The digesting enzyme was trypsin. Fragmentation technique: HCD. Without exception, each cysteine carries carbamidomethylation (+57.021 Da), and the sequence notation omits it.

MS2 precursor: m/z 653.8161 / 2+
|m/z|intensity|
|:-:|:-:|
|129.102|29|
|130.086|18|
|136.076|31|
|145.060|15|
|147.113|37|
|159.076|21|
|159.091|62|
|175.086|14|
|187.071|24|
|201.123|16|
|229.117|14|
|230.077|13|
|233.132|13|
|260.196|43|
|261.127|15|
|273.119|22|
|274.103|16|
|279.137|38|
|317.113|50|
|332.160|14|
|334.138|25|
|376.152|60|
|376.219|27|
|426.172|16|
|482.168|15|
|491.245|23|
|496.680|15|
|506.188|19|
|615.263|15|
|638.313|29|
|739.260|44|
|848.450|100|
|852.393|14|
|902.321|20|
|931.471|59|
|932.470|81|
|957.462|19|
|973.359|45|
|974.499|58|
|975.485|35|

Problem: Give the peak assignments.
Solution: y1-18 (129.102) | y1-17 (130.086) | y1 (147.113) | a2 (159.076) | b2 (187.071) | y2-17 (201.123) | int(SGQ) (273.119) | b3 (274.103) | int(FN[+0.9840]A) (334.138) | y4 (376.219) | y5 (491.245) | y6 (638.313) | y8 (848.450)

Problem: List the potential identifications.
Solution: DASGQPIFN[+0.9840]ASAK (confidence 99%)

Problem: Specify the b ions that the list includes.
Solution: b2 and b3.

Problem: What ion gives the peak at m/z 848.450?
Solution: The peak at m/z 848.450 belongs to y8, i.e. the last 8 residues (PIFNASAK), charge 1+.

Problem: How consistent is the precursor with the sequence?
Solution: -1.9 ppm, based on a calculated m/z of 653.8173.

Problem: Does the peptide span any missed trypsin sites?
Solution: Zero.